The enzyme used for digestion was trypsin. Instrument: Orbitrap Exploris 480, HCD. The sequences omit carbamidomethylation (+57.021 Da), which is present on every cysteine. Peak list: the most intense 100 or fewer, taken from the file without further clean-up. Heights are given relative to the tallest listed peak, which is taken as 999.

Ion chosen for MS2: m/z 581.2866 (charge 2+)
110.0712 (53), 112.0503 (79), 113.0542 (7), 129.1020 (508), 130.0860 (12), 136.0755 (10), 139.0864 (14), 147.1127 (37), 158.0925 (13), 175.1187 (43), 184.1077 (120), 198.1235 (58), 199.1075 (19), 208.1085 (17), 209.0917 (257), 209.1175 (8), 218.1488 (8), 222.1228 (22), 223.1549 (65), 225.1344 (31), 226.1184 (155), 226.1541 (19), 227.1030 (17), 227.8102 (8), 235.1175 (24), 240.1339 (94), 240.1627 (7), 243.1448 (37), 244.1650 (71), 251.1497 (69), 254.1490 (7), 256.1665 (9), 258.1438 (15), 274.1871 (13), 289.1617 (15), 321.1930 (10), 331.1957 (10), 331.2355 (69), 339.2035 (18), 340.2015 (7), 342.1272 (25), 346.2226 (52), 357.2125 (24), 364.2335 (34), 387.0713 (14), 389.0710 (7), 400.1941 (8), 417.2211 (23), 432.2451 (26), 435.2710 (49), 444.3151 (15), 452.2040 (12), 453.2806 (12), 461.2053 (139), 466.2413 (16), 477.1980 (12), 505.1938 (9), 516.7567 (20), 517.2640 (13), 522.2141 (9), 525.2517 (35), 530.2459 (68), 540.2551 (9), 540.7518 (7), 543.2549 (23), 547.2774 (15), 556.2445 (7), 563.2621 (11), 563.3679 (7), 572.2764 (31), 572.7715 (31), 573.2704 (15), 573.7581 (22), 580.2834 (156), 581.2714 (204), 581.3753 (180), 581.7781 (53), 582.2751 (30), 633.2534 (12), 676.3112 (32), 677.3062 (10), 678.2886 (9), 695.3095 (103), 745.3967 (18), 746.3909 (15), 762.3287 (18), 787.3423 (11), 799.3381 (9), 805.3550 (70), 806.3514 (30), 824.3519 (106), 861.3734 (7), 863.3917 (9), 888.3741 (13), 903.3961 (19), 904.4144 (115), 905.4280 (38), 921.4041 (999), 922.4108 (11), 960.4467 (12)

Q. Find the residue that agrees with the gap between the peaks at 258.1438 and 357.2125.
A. gap=99.0687; residue=valine (V); residue mass=99.0684

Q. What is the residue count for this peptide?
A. The peptide has 10 residues.

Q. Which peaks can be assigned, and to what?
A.
m/z 147.1127: y1
m/z 244.1650: y2
m/z 331.1957: y3
m/z 432.2451: y4
m/z 547.2774: y5
m/z 676.3112: y6
m/z 805.3550: y7
m/z 904.4144: y8
m/z 516.7567: y9^2+
m/z 258.1438: b2
m/z 357.2125: b3
m/z 129.1020: y1-H2O
m/z 130.0860: y1-NH3
m/z 226.1541: y2-H2O
m/z 530.2459: y5-NH3
m/z 787.3423: y7-H2O
m/z 240.1339: b2-H2O
m/z 339.2035: b3-H2O
m/z 572.2764: p-H2O^2+
m/z 806.3514: y7 isotope

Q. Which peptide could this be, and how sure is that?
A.
#1 EKVEEDTSPK | secure, 99%

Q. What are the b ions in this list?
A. b2 and b3.

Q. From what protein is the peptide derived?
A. Chromatin assembly factor 1 subunit A (Chaf1a, Q9QWF0), residues 44 to 53.

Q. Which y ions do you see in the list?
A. y1, y2, y3, y4, y5, y6, y7, y8 and y9.